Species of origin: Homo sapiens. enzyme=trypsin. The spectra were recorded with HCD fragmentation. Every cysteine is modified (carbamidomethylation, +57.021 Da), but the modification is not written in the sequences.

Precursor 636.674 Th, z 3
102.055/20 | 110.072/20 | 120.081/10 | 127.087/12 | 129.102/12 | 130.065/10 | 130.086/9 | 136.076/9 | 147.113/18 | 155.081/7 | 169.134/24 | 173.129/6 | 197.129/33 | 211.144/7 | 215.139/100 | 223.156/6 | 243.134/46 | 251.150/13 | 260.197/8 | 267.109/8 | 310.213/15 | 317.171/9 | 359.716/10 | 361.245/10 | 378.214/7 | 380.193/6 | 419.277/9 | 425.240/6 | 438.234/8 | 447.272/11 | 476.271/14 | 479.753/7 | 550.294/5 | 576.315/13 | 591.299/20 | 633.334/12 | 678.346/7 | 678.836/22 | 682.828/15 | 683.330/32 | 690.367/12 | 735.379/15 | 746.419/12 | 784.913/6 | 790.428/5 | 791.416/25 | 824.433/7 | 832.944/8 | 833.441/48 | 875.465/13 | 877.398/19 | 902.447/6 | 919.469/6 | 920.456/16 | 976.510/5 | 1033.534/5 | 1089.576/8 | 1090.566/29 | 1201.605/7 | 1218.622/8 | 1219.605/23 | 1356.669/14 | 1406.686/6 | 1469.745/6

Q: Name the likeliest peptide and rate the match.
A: LEPVLHEGLETVDN(+0.98)TLK, probability 0.99

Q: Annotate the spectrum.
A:
147.11,y1
260.20,y2
361.25,y3
476.27,y4
591.30,y5
690.37,y6
791.42,y7
920.46,y8
1033.53,y9
1090.57,y10
1219.61,y11
1356.67,y12
678.84,y12^2+
1469.75,y13
735.38,y13^2+
784.91,y14^2+
833.44,y15^2+
243.13,b2
875.47,b8
438.23,b8^2+
129.10,y1-H2O
130.09,y1-NH3
902.45,y8-H2O
1201.61,y11-H2O
824.43,y15-H2O^2+
550.29,b10-H2O^2+
215.14,a2
169.13,int. PV-CO
197.13,int. PV
223.16,int. LH-CO
251.15,int. LH
267.11,int. HE
310.21,int. PVL
380.19,int. LHE
447.27,int. PVLH
576.32,int. PVLHE
633.33,int. PVLHEG
102.06,imm(E)
110.07,imm(H)

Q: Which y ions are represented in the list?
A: y1, y2, y3, y4, y5, y6, y7, y8, y9, y10, y11, y12, y13, y14 and y15.